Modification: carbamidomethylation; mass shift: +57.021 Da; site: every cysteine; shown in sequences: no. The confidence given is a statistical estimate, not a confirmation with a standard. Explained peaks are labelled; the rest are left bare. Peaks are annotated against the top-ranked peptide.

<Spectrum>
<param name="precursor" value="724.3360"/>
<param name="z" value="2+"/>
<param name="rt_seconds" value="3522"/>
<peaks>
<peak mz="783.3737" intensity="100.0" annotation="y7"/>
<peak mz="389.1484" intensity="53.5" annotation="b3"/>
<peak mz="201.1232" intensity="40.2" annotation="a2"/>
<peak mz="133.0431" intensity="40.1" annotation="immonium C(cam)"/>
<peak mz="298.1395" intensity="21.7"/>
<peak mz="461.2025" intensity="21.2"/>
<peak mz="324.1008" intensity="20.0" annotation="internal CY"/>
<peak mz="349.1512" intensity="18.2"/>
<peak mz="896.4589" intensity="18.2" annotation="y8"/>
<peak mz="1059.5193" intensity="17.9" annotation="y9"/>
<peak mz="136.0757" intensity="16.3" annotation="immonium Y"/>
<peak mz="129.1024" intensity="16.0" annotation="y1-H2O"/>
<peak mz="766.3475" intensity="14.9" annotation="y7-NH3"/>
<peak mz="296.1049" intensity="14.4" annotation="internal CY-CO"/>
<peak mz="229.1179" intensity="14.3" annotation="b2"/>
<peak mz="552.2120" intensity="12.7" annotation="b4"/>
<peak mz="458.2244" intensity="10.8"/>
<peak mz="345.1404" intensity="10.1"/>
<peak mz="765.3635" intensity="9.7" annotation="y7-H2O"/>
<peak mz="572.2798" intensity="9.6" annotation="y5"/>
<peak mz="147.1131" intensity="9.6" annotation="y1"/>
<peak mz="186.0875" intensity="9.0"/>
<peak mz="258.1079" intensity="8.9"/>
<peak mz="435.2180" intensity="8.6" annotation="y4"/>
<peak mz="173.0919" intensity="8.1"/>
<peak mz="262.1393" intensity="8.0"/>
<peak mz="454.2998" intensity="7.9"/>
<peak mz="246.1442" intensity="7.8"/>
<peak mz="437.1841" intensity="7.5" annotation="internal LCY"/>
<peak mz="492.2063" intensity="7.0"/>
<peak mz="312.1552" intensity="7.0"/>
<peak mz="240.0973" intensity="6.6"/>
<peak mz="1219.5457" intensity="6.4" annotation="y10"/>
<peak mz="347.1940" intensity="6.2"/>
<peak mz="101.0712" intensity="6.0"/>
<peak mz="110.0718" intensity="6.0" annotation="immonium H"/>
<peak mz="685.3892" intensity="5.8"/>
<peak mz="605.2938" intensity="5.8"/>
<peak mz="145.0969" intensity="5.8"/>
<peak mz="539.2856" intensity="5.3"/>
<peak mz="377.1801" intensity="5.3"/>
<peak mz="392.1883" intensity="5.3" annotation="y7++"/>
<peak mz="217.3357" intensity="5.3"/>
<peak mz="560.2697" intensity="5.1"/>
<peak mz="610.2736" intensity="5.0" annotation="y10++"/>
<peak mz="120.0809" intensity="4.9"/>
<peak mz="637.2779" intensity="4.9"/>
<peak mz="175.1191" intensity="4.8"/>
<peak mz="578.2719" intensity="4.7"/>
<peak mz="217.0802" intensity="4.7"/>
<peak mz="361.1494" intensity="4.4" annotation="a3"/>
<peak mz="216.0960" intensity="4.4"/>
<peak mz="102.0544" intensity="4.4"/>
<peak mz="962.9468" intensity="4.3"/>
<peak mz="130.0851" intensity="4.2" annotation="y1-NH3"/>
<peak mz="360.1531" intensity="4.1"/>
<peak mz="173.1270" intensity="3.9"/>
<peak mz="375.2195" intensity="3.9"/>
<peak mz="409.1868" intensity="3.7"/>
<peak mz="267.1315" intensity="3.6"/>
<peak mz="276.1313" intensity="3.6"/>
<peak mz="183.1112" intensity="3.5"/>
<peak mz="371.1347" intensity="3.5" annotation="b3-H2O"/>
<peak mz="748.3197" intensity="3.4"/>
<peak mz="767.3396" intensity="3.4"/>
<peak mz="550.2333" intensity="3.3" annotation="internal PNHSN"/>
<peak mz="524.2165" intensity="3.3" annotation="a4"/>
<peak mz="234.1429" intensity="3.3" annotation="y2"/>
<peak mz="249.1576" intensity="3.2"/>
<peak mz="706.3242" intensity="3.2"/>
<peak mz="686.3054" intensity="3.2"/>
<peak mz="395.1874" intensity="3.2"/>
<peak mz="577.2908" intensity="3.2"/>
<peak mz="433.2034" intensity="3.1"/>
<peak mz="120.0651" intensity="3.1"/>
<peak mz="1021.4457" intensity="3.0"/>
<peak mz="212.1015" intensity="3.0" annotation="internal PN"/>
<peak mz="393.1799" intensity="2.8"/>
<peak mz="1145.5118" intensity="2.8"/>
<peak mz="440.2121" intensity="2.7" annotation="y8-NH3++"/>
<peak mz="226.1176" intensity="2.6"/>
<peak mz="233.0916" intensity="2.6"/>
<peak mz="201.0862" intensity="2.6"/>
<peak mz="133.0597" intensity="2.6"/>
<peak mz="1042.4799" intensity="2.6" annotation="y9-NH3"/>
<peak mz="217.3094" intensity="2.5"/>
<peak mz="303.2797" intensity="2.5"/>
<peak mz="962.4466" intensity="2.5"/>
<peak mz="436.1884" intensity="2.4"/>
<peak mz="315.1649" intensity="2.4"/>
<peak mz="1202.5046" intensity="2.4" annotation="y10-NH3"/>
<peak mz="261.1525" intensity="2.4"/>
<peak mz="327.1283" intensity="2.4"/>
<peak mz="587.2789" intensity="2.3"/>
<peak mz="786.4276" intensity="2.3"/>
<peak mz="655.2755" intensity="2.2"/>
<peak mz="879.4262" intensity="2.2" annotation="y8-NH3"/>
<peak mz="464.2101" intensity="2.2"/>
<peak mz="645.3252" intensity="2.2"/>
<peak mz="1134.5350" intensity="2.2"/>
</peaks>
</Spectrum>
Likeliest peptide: DLCYIPNHSNSK - 99%
PTMs: only the fixed ones
Calculated monoisotopic mass: 1446.6562 Da
Precursor mass error: +0.9 ppm
Bonds covered: 8 of 11
Protein: Microtubule-associated protein 1B (MAP1B, P46821)
Cleavage: one end was not made by the enzyme
Stretches of unproven order: D1-L2, P6-N7, S9-N10

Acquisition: The sample derives from Homo sapiens. The digestion used trypsin. Spectra from Q Exactive HF, fragmentation method HCD.